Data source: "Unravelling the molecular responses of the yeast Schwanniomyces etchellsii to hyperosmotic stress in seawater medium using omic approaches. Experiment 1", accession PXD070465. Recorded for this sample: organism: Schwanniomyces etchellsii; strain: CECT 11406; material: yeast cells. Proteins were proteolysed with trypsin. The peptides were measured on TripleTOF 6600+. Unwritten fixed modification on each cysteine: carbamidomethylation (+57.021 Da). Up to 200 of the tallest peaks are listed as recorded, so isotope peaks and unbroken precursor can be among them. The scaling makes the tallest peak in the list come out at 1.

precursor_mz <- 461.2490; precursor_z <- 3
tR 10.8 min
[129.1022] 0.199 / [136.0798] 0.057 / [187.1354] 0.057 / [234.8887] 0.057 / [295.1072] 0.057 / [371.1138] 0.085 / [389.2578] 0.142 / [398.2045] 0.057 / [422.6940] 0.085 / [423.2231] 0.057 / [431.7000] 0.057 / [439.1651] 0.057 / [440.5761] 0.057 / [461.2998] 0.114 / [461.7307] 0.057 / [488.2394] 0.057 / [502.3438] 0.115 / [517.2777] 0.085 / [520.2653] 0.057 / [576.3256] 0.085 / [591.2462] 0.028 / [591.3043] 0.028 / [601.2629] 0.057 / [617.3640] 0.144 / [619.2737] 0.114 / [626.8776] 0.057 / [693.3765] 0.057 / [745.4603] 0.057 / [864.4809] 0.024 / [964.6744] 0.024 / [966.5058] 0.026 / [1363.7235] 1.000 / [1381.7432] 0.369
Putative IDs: {"ETDKYKDLTLR": 0.99}
Modifications: none | Elemental formula: C60H100N16O21 | Precursor mass error: +0.2 ppm | Matched intensity: 32% | Cleavages seen: 5 of 10 | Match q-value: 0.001 | Neutral mass: 1380.725 Da | Order taken from the database: E1-T2, D3-Y5, T9-R11
Labelled peaks:
mz,ion
1381.74,precursor+
617.36,y5+
389.26,y3+
502.34,y4+
619.27,b5-H2O+
576.33,y9++
431.70,b7-H2O++
488.24,b8-H2O++
745.46,y6+